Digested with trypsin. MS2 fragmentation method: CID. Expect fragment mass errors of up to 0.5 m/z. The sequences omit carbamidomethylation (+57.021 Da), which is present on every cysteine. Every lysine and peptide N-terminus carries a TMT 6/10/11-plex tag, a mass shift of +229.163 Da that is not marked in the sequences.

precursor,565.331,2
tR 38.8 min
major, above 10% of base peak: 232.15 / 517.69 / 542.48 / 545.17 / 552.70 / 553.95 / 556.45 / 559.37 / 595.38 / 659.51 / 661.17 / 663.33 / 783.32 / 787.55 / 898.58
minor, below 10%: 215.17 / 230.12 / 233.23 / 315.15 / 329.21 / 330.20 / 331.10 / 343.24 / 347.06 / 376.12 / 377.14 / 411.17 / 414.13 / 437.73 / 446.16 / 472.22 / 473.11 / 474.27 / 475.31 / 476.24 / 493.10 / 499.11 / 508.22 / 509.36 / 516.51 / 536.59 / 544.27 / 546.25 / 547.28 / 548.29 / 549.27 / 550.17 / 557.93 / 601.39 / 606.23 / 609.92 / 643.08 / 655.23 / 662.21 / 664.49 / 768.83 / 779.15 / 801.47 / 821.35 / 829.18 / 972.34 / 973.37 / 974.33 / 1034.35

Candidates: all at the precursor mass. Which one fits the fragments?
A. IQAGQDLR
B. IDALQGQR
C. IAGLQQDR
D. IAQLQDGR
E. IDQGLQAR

Select D (IAQLQDGR). Matched b and y ions per candidate: 5 for A, 3 for B, 6 for C, 10 for D and 4 for E.

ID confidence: 0.99
Fragment ions: [(215.17, "y2-NH3"), (232.15, "y2"), (315.15, "a1"), (329.21, "y3-H2O"), (330.20, "y3-NH3"), (343.24, "b1"), (347.06, "y3"), (475.31, "y4"), (542.48, "b3"), (556.45, "precursor-H2O++"), (783.32, "b5"), (787.55, "y7"), (898.58, "b6")]